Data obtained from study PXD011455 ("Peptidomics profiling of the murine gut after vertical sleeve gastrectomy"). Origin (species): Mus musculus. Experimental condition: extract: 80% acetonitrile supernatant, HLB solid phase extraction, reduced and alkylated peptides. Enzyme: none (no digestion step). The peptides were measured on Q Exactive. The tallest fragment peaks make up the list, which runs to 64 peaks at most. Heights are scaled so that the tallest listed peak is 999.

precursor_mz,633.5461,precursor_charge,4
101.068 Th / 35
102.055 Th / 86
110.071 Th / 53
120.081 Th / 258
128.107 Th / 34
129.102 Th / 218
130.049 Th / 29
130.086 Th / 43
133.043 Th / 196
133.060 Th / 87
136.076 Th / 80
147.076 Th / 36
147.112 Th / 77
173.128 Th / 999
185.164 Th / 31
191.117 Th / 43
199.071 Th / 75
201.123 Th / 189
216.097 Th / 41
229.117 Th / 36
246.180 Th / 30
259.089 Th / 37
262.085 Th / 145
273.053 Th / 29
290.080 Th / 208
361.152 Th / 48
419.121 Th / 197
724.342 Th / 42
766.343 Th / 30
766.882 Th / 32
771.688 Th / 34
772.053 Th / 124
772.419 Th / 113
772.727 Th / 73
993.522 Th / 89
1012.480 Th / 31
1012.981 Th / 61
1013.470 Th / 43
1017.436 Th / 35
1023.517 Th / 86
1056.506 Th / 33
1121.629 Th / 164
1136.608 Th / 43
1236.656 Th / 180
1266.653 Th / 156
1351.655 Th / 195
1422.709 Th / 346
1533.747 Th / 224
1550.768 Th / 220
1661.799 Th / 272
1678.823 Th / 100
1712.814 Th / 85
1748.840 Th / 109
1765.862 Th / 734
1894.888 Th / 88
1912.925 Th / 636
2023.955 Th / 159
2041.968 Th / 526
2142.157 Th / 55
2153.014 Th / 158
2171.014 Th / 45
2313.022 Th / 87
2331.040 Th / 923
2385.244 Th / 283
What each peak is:
y1 +K: 147.112
y2 +V: 246.180
y3²⁺ +V: 173.128
y8: 993.522
y9 +K: 1121.629
y10 +D: 1236.656
y12 +AD: 1422.709
y13 +Q: 1550.768
y14 +Q: 1678.823
y15 +S: 1765.862
y16 +F: 1912.925
y17 +E: 2041.968
y18 +E: 2171.014
y18³⁺: 724.342
y19 +C(+57.02): 2331.040
b2 +SI: 201.123
b3 +C(+57.02): 361.152
y1-H2O: 129.102
y1-NH3: 130.086
y13-NH3: 1533.747
y13-H2O²⁺: 766.882
y14-NH3: 1661.799
y15-NH3: 1748.840
y17-H2O: 2023.955
y17-H2O²⁺: 1012.480
y17-NH3²⁺: 1012.981
y18-H2O: 2153.014
y19-H2O: 2313.022
int(SQ): 216.097
int(EE): 259.089
int(C(+57.02)E-CO): 262.085
int(C(+57.02)E): 290.080
int(C(+57.02)EE): 419.121
immonium E: 102.055
immonium F: 120.081
immonium C(cam): 133.043
Best match: SIC(+57.02)EEFSQQADDKGC(+57.02)FRQVVK (confidence 0.99)
Formula: C106H167N31O37S2; Intensity explained: 79%; Bond coverage: 14 of 20; Protein match: Pregnancy zone protein (Pzp, Q61838); Taxon: Mus musculus; Precursor neutral mass: 2530.155 Da